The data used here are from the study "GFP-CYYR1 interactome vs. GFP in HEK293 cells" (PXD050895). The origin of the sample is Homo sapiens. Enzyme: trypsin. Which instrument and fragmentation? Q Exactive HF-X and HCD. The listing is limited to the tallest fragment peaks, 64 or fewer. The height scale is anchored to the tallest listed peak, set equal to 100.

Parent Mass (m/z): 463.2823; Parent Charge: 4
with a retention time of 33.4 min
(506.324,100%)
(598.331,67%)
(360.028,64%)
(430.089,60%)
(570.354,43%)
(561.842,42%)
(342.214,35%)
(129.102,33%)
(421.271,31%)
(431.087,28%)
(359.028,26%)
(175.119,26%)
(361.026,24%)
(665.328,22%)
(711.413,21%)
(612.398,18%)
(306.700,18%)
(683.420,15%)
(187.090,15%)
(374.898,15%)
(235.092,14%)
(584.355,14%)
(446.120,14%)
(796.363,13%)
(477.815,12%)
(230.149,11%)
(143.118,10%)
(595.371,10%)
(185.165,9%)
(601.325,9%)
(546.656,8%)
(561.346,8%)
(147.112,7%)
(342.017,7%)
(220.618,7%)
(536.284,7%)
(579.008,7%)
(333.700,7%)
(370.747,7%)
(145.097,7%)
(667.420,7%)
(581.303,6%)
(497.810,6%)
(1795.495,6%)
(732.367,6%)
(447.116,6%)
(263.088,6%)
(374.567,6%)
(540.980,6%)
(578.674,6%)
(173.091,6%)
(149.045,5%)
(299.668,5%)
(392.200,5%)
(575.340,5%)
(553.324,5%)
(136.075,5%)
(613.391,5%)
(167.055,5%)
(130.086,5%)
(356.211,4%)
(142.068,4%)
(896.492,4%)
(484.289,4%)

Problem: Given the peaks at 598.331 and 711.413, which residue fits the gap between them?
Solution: The two peaks differ by 113.082; this matches leucine or isoleucine (L/I), residue mass 113.084.

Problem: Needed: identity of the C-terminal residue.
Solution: R, that is, arginine.

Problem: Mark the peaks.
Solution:
175.119	y(1)
612.398	y(5)
306.700	y(5)^2
370.747	y(6)^2
421.271	y(7)^2
477.815	y(8)^2
506.324	y(9)^2
570.354	y(10)^2
546.656	y(14)^3
584.355	y(15)^3
484.289	b(4)
598.331	b(5)
299.668	b(5)^2
711.413	b(6)
356.211	b(6)^2
896.492	b(8)
595.371	y(5)-NH3
497.810	y(9)-NH3^2
561.346	y(10)-H2O^2
561.842	y(10)-NH3^2
581.303	b(5)-NH3
185.165	a(2)
683.420	a(6)
230.149	int TK

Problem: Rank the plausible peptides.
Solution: VLRDNIQGITKPAIRR
Reliability: 0.99

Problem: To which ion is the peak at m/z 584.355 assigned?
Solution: The signal at m/z 584.355 is annotated y(15)^3: the last 15 residues (LRDNIQGITKPAIRR), charge 3+.

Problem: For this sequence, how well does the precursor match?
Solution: The calculated m/z equals 463.2825; accordingly, the error equals -0.5 ppm.